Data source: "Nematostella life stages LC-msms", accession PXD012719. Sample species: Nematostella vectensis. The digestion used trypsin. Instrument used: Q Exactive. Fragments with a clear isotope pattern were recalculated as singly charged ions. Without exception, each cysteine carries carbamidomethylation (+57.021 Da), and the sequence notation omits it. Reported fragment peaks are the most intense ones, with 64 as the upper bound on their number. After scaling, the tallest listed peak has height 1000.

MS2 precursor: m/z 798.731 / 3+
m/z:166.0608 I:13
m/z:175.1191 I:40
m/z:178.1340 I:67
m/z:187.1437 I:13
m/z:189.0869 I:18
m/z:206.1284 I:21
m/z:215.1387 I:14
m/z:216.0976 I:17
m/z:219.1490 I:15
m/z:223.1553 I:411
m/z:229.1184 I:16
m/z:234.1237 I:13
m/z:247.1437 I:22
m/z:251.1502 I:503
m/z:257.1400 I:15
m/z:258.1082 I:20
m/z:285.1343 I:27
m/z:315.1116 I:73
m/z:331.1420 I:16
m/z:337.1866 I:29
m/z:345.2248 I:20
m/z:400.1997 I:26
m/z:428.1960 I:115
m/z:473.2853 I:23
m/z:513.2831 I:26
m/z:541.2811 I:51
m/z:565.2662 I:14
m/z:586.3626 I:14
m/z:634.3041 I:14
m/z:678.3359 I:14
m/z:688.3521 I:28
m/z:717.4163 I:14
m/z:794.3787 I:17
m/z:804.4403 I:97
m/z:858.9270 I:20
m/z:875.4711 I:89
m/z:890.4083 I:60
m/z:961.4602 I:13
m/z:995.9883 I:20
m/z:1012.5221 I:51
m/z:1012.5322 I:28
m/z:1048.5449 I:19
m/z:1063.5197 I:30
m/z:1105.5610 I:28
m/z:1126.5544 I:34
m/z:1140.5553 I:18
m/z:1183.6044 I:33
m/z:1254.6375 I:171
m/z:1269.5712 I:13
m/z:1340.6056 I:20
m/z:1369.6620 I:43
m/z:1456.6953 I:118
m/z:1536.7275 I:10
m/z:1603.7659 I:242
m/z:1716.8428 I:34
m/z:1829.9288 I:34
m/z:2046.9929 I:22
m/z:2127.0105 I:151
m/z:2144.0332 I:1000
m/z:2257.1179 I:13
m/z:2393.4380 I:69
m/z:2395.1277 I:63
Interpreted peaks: y1 +R (175.1191); y3 +GI (345.2248); y4 +Q (473.2853); y5 +I (586.3626); y6 +M (717.4163); y7 +S (804.4403); y8 +A (875.4711); y9 +H (1012.5322); y11 +GN (1183.6044); y12 +A (1254.6375); y13 +D (1369.6620); y14 +S (1456.6953); y15 +F (1603.7659); y16 +I (1716.8428); y16++ (858.9270); y17 +L (1829.9288); y19 +GC (2046.9929); y20 +P (2144.0332); y21 +L (2257.1179); b2 +HL (251.1502); b6 (678.3359); b10 (1140.5553); b18++ (961.4602); y20-NH3 (2127.0105); y20-H2O++ (1063.5197); a2 (223.1553); internal PGC (315.1116); internal GCL (331.1420); internal LPGC (428.1960); internal PGCLI (541.2811); internal PGCLIF (688.3521)
Leading candidate: HLPGCLIFSDAGNHASMIQGIR
ID confidence: 0.99
Not ruled out: nothing close
Explained intensity: 81% | Backbone bonds with an ion: 18 of 21 | Protein: 5-aminolevulinate synthase (NEMVEDRAFT_v1g90289, A7RQQ4) | Taxon: Nematostella vectensis | Measured neutral mass: 2393.171 Da | Residues whose order the peaks leave open: G4-C5, G12-N13, G20-I21